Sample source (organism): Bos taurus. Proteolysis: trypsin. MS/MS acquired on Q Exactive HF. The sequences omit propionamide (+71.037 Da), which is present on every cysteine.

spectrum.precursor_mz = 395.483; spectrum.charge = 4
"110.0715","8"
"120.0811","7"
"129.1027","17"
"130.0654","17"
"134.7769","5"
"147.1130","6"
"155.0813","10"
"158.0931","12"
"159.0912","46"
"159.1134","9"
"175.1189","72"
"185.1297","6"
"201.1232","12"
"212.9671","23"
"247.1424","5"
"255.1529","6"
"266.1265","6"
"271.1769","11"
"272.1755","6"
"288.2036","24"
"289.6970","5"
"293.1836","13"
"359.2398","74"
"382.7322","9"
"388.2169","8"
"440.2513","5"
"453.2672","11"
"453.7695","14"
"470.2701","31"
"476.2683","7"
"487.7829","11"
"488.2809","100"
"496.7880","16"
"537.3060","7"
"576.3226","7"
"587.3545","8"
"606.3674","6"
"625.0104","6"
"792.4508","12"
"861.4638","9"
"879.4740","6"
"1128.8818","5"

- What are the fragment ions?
  175.1189 y1 +R | 288.2036 y2 +L | 359.2398 y3 +A | 488.2809 y4 +E | 587.3545 y5 +V | 606.3674 b5 | 792.4508 b6 +W | 453.2672 b7^2 +L | 496.7880 b8^2 +S | 158.0931 y1-17 | 271.1769 y2-17 | 470.2701 y4-18 | 476.2683 b4-17 | 388.2169 b6-17^2 | 487.7829 b8-18^2 | 537.3060 b9-18^2 | 185.1297 internal-AL | 201.1232 internal-LS | 266.1265 internal-HQ | 110.0715 H immonium | 159.0912 W immonium

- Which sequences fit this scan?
  - KVHQLWLSVEALR (confidence 99%)

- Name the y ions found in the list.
  y1, y2, y3, y4 and y5.

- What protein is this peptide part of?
  MICOS complex subunit MIC60 (IMMT, F1MXX0), residues 549 to 561.

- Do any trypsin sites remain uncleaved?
  1, C-terminal to K1.